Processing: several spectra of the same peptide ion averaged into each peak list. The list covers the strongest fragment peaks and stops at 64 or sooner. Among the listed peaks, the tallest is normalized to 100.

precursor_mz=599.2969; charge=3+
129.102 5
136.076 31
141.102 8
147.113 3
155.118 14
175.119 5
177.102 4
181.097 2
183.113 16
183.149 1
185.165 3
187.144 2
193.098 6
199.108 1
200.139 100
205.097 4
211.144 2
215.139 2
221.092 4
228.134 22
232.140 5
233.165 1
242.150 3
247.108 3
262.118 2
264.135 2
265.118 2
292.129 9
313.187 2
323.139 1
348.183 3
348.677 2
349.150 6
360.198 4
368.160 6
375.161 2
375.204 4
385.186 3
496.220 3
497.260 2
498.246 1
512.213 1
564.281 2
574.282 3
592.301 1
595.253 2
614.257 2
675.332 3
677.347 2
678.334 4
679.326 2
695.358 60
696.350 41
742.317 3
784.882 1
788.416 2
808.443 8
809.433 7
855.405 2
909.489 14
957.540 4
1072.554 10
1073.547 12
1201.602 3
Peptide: NIFGYQ(+0.98)YTIPTHQGR
Certainty: confident
Modified residues: deamidation on Q6
Backbone bonds with an ion: 11 of 14
Taxon: Escherichia coli
Order not fixed by the main ion series: N1-I2, G4-Y5, P10-T11
Peaks accounted for:
129.102 5 unknown
136.076 31 immonium Y
141.102 8 unknown
147.113 3 unknown
155.118 14 unknown
175.119 5 y1
177.102 4 int FG-CO
181.097 2 int PT-H2O
183.113 16 unknown
183.149 1 int IP-CO
185.165 3 unknown
187.144 2 int TI-CO
193.098 6 int GY-CO
199.108 1 int PT
200.139 100 a2
205.097 4 int FG
211.144 2 int IP
215.139 2 int TI
221.092 4 int GY
228.134 22 b2
232.140 5 y2
233.165 1 unknown
242.150 3 unknown
247.108 3 int YT-H2O
262.118 2 unknown
264.135 2 unknown
265.118 2 int YT
292.129 9 unknown
313.187 2 unknown
323.139 1 unknown
348.183 3 y6++
348.677 2 unknown
349.150 6 unknown
360.198 4 y3
368.160 6 int FGY
375.161 2 unknown
375.204 4 b3
385.186 3 unknown
496.220 3 unknown
497.260 2 y4
498.246 1 unknown
512.213 1 unknown
564.281 2 unknown
574.282 3 unknown
592.301 1 y10-H2O++
595.253 2 unknown
614.257 2 unknown
675.332 3 unknown
677.347 2 y6-H2O
678.334 4 y6-NH3
679.326 2 y6-NH3 isotope
695.358 60 y6
696.350 41 y6 isotope
742.317 3 unknown
784.882 1 y13++
788.416 2 unknown
808.443 8 y7
809.433 7 y7 isotope
855.405 2 unknown
909.489 14 y8
957.540 4 unknown
1072.554 10 y9
1073.547 12 y9 isotope
1201.602 3 y10

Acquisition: The sample was obtained from Escherichia coli. For these spectra the fragmentation method was HCD.